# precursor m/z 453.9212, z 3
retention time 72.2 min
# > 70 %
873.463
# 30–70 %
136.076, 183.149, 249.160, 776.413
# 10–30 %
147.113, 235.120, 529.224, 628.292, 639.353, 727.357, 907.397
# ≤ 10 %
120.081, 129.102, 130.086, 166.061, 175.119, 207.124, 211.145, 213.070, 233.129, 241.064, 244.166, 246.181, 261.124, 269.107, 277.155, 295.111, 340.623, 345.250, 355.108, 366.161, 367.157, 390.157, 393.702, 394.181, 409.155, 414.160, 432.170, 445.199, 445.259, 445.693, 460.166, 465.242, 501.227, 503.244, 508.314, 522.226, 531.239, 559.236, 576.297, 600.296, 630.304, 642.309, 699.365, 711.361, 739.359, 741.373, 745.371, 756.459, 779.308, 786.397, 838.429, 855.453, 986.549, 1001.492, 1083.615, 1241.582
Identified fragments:
129.102 → y_1-H2O
130.086 → y_1-NH3
136.076 → Imm-Y
147.113 → y_1
183.149 → PL-CO internal
207.124 → PH-CO internal
211.145 → PL internal
233.129 → YP-CO internal
235.120 → PH internal
246.181 → y_2
249.160 → a_2
261.124 → YP internal
269.107 → HM internal
277.155 → b_2
295.111 → MY internal
345.250 → y_3
366.161 → PHM internal
394.181 → MYV internal
432.170 → HMY internal
445.259 → PLPH internal
508.314 → y_4
529.224 → PHMY internal
531.239 → HMYV internal
576.297 → PLPHM internal
628.292 → PHMYV internal
639.353 → y_5
727.357 → PHMYVV internal
739.359 → PLPHMY internal
776.413 → y_6
873.463 → y_7
986.549 → y_8
Shortlist:
1. IYPLPHMYVVK | firm
PTMs: none
Chemical formula: C67H102N14O14S
Calculated monoisotopic mass: 1358.7421 Da
Intensity explained: 79%
Bonds covered: 9 of 10
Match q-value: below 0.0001
Order not fixed by the main ion series: I1-Y2

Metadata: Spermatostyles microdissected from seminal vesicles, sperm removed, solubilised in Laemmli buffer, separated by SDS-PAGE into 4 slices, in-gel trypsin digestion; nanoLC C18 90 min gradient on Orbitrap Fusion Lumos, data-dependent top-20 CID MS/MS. Proteins were cut into peptides with trypsin. MS instrument: Orbitrap Fusion Lumos.